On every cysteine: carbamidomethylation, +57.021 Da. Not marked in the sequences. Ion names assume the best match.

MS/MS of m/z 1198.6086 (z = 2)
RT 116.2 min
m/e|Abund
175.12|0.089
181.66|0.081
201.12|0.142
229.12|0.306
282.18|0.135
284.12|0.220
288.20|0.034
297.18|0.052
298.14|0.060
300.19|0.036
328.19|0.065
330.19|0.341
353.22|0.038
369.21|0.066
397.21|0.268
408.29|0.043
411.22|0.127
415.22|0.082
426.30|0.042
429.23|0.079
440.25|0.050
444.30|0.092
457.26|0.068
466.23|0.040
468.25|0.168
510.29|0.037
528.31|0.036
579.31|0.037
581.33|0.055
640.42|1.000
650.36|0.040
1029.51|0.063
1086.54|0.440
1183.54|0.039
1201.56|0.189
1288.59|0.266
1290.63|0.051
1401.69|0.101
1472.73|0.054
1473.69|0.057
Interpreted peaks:
175.12 y1
288.20 y2
640.42 y6
1029.51 y10
1086.54 y11
1201.56 y12
1288.59 y13
1401.69 y14
1472.73 y15
229.12 b2
328.19 b3
415.22 b4
528.31 b5
1183.54 y12-H2O
397.21 b4-H2O
510.29 b5-H2O
201.12 a2
300.19 a3
282.18 int(LPA)
284.12 int(PAD)
369.21 int(SLPA)
429.23 int(EVSL)
468.25 int(PADLA)
581.33 int(PADLAL)
Best match: VEVSLPADLALSN[Deamidated]GGGCDPVGVIR
Chance of being right: 99%
Matched intensity: 77% | Backbone bonds with an ion: 13 of 23 | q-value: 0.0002 | From protein: Biotin-dependent acyl-coenzyme A carboxylase alpha3 subunit (accA3, P96890)

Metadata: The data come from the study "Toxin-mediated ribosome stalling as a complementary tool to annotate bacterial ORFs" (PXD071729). The sample was taken from Mycobacterium tuberculosis H37Rv. Peptides were produced with trypsin as the protease. Instrument used: Orbitrap Eclipse.